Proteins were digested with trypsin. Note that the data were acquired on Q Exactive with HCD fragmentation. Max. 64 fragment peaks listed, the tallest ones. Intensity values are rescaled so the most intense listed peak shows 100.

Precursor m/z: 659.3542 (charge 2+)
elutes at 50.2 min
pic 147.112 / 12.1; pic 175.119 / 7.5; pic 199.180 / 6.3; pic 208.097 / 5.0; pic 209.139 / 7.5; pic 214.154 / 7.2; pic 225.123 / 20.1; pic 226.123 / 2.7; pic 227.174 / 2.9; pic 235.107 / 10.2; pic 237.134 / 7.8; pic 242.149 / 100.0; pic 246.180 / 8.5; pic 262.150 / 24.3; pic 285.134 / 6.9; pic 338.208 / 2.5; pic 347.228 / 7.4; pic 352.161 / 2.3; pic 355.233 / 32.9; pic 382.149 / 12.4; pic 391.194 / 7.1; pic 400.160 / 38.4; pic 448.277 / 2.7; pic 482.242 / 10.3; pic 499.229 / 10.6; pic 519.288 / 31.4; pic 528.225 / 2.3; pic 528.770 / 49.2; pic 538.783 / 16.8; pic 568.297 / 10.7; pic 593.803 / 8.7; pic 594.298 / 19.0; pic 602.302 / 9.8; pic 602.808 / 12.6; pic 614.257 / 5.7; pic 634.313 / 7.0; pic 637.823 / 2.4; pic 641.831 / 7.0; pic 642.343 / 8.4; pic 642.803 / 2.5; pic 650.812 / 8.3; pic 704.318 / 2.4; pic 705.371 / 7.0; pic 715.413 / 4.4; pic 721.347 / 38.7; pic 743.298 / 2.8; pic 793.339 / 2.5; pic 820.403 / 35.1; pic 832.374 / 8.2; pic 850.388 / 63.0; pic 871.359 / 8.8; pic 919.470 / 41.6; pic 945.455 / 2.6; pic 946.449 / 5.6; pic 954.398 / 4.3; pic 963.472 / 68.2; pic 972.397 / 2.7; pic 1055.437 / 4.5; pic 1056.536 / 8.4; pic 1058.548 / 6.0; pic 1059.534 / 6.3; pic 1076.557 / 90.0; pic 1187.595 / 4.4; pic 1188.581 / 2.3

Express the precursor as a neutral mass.
Evaluating 2 × (m/z − 1.00728) gives 1316.694 Da.

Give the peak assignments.
y1 at 175.12, y2 at 262.15, y3 at 391.19, y4 at 519.29, y5 at 634.31, y6 at 721.35, y7 at 850.39, y8 at 963.47, y8++ at 482.24, y9 at 1076.56, y9++ at 538.78, y10++ at 602.81, b2 at 242.15, b3 at 355.23, y6-NH3 at 704.32, y7-H2O at 832.37, y8-H2O at 945.46, y8-NH3 at 946.45, y9-H2O at 1058.55, y9-NH3 at 1059.53, y10-NH3 at 1187.60, y10-H2O++ at 593.80, y10-NH3++ at 594.30, b2-NH3 at 225.12, b3-NH3 at 338.21, a2 at 214.15, LL-CO internal at 199.18, LL internal at 227.17

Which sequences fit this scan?
LQLLESDKESR - 99%
Likely also present: DFHVDEQTTVK, 2+, precursor 659.82. Ions: y1 at 147.11, y2 at 246.18, y3 at 347.23, b3 at 400.16, y4 at 448.28, b4 at 499.23, b5 at 614.26, y6 at 705.37, b6 at 743.30, y7 at 820.40, b7 at 871.36, y8 at 919.47, b8 at 972.40, y9 at 1056.54